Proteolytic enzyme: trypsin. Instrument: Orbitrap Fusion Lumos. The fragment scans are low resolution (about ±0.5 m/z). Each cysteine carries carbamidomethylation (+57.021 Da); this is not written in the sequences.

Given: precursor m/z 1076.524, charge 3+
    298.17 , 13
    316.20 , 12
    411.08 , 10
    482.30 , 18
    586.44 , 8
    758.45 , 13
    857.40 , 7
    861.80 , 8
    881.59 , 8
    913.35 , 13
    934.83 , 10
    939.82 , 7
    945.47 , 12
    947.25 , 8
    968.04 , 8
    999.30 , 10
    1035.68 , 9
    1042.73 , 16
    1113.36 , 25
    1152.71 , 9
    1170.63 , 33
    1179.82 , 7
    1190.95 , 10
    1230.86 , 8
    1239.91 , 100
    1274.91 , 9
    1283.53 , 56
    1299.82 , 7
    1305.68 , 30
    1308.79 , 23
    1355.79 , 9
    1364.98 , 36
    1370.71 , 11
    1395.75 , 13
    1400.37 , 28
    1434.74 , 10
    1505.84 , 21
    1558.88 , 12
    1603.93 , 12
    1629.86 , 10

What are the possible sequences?
DLSLAYSPGVAAPCRDIAAEPESVFEYTAK, high, 99%

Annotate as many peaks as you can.
- 482.30: y4
- 758.45: y6
- 857.40: y7
- 1170.63: y10
- 1299.82: y11
- 1370.71: y12
- 913.35: y16 2+
- 1113.36: y20 2+
- 1190.95: y22 2+
- 1239.91: y23 2+
- 1283.53: y24 2+
- 1364.98: y25 2+
- 1400.37: y26 2+
- 316.20: b3
- 1558.88: b15
- 1505.84: b28 2+
- 1152.71: y10-H2O
- 1230.86: y23-H2O 2+
- 1355.79: y25-H2O 2+
- 298.17: b3-H2O

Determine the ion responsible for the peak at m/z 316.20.
That's b3 at m/z 316.20, in other words the first 3 residues (DLS), charge 1+.

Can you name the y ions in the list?
y4, y6, y7, y10, y11, y12, y16, y20, y22, y23, y24, y25 and y26.

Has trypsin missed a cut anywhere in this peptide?
No cut occurred after R15, so the count is 1.